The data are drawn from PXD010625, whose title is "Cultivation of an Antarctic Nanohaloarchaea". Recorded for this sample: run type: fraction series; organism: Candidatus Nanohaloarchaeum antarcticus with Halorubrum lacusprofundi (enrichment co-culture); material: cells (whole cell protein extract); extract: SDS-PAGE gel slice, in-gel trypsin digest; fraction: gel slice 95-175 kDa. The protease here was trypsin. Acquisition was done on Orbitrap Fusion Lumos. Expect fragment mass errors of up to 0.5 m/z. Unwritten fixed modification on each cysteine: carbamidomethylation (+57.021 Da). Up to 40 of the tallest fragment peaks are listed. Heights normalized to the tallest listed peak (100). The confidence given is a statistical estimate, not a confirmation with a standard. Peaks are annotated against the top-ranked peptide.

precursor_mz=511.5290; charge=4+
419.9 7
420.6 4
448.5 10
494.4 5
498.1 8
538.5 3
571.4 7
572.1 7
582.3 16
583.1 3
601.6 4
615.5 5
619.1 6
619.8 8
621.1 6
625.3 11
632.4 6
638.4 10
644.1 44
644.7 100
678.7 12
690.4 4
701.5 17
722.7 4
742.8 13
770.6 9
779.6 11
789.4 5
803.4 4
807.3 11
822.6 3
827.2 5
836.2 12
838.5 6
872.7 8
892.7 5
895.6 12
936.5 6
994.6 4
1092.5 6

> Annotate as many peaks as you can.
y6+: 644.7
y7+ +G: 701.5
y8+ +H: 838.5
y8++: 419.9
y9+ +G: 895.6
y10+ +V: 994.6
y10++: 498.1
y11++ +F: 571.4
y12++ +V: 621.1
y13++ +D: 678.7
y14++ +K: 742.8
y15++ +E: 807.3
y16++ +M: 872.7
y16+++: 582.3
y17+++ +E: 625.3
y18+++ +G: 644.1
b7+: 803.4
b15++: 779.6
b16++ +L: 836.2
b17++ +L: 892.7
b15-H2O++: 770.6
y9++ or b12+++: 448.5

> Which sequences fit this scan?
LGEMEKDVFVGHGASLLLK (near certain, 99%)

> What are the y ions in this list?
y6, y7, y8, y9, y10, y11, y12, y13, y14, y15, y16, y17 and y18.